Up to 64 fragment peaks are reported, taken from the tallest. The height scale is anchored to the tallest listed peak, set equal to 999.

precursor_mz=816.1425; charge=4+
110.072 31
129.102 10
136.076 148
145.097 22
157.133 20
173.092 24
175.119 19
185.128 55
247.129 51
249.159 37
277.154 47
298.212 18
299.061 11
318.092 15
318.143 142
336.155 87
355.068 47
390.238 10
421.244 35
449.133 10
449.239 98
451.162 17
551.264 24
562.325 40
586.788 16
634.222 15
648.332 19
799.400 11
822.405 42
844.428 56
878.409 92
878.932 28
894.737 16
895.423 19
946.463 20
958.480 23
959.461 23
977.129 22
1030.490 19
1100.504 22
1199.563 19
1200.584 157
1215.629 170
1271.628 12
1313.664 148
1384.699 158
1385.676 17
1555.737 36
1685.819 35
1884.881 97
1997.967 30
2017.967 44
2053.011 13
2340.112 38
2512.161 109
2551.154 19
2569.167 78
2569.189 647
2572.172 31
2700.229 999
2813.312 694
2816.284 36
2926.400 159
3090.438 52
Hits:
1) ATYLIMGGDDGDHFTITTHPESNQGILTTR (0.90)
Monoisotopic mass: 3260.5408 Da; Cleavages seen: 9 of 29; Organism: Homo sapiens
Annotation: 175.12 [y(1)] | 1215.63 [y(11)] | 2340.11 [y(21)] | 2512.16 [y(23)] | 2569.19 [y(24)] | 2700.23 [y(25)] | 2813.31 [y(26)] | 2926.40 [y(27)] | 1030.49 [y(28)^3] | 173.09 [b(2)] | 336.16 [b(3)] | 449.24 [b(4)] | 562.33 [b(5)] | 318.14 [b(3)-H2O] | 145.10 [a(2)] | 421.24 [a(4)] | 249.16 [YL-CO internal] | 277.15 [YL internal] | 390.24 [YLI internal] | 110.07 [imm(H)] | 136.08 [imm(Y)]

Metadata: Organism: Homo sapiens. Sample details: strain: HCT116; material: cells; treatment: DSP crosslinking; extract: immunoprecipitation, on-bead tryptic digest. The digest was prepared with trypsin. Acquired on Q Exactive Plus. Fragment peaks have been charge-reduced to 1+ wherever their charge could be determined.